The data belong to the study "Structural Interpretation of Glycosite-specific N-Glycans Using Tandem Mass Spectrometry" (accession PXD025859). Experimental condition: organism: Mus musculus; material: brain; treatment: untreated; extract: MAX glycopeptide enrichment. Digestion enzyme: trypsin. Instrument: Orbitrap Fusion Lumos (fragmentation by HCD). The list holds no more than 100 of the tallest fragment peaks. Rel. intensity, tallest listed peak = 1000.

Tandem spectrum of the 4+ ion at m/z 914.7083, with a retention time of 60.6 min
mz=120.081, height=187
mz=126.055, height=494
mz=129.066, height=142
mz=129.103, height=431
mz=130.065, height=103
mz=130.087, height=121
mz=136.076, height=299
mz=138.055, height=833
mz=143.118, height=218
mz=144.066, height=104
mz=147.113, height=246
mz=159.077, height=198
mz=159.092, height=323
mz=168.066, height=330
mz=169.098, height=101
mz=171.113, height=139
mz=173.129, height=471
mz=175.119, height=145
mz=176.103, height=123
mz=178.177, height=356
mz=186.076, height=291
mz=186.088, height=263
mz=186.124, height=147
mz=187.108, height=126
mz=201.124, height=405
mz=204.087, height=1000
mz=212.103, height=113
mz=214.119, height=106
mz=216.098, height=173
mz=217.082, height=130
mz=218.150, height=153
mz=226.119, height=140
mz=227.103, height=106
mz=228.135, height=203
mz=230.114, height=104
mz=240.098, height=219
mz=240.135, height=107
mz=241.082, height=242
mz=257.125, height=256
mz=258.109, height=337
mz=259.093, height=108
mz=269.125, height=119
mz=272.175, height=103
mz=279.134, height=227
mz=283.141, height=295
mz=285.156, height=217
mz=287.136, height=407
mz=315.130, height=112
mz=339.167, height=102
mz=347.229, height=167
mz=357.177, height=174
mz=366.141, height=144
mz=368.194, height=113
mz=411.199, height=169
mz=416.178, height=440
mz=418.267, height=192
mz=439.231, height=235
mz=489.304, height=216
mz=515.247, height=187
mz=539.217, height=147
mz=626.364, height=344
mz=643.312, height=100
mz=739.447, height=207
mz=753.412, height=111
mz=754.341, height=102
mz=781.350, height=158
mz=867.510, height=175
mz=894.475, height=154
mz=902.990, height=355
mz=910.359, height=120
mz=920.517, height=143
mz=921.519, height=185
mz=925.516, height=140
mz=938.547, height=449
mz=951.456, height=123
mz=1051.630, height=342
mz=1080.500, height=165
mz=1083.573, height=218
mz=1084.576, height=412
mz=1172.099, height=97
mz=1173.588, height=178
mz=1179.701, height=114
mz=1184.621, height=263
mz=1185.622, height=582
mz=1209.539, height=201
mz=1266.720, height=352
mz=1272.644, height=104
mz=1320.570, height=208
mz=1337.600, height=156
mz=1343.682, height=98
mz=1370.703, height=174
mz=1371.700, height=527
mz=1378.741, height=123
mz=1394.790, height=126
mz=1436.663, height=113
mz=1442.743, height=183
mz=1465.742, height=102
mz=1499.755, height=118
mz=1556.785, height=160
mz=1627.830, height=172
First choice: TGQEVQEEAVEIHSEGQPGQQQSQLAQLHASLAK 0.99
Chemical formula: C153H247N47O57 | Mass error: +4.6 ppm | Explained intensity: 33% | Organism: Mus musculus | Neutral mass: 3654.804 Da
Interpreted peaks:
y1-H2O: 129.10
y1-NH3: 130.09
y1: 147.11
b2: 159.08
y2-NH3: 201.12
y2: 218.15
b3-H2O: 269.13
internal GQP: 283.14
b3: 287.14
internal GQE: 315.13
internal QEV-H2O: 339.17
internal QEV: 357.18
internal QPGQ: 411.20
b4: 416.18
y4: 418.27
y5: 489.30
b5: 515.25
y6: 626.36
b6: 643.31
y7: 739.45
y14-NH3++: 753.41
b7-H2O: 754.34
y8: 867.51
y17-NH3++: 894.48
y17++: 902.99
y9-NH3: 921.52
y9: 938.55
y10: 1051.63
y22++: 1172.10
y12: 1266.72
y13: 1394.79
y27++: 1442.74
Further peaks fit a co-eluting peptide: TVAGGAWTYNTTSAVTVK, 2+, precursor 913.97. Ions: y3 347.23, y10 1083.57, y11 1184.62, y12 1370.70